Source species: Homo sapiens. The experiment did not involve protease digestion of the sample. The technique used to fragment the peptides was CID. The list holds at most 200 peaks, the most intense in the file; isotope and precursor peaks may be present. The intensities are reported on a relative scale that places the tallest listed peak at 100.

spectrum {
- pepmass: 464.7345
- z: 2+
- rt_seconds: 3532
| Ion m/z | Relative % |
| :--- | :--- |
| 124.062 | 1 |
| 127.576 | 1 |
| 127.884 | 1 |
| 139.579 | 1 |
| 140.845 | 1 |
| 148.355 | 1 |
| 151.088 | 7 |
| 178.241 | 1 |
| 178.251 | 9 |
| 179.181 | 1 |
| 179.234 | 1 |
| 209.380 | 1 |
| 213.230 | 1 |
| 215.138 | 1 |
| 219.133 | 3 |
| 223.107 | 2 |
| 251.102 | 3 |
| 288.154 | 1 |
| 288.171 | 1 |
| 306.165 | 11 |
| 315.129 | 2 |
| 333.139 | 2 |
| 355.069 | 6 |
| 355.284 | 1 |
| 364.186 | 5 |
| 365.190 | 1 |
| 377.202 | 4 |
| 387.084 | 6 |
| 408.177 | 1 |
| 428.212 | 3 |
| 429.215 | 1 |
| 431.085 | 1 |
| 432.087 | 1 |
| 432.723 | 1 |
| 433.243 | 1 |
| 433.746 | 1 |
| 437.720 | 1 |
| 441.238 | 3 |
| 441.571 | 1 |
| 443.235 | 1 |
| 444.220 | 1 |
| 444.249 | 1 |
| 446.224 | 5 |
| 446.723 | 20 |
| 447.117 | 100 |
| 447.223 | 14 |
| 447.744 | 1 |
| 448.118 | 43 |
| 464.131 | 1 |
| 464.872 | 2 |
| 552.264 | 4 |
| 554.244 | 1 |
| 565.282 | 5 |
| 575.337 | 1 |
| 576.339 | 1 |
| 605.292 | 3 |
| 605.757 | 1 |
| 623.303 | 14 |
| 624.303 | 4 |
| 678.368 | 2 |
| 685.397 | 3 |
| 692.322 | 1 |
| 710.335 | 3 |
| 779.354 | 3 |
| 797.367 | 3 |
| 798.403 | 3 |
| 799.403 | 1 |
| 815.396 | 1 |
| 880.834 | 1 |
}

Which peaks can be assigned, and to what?
y2 at 219.133 | y3 at 306.165 | y4 at 377.202 | y6 at 565.282 | y7 at 678.368 | b2 at 251.102 | b3 at 364.186 | b5 at 552.264 | b6 at 623.303 | b7 at 710.335 | b8 at 797.367 | y3-H2O at 288.154 | y5-H2O at 446.224 | b6-H2O at 605.292 | b7-H2O at 692.322 | b8-H2O at 779.354 | a2 at 223.107 | internal-SASS at 333.139 | b3 isotope at 365.190 | b6 isotope at 624.303

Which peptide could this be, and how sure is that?
SYLTSASSL
Chance of being right: 99%

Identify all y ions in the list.
y2, y3, y4, y6 and y7.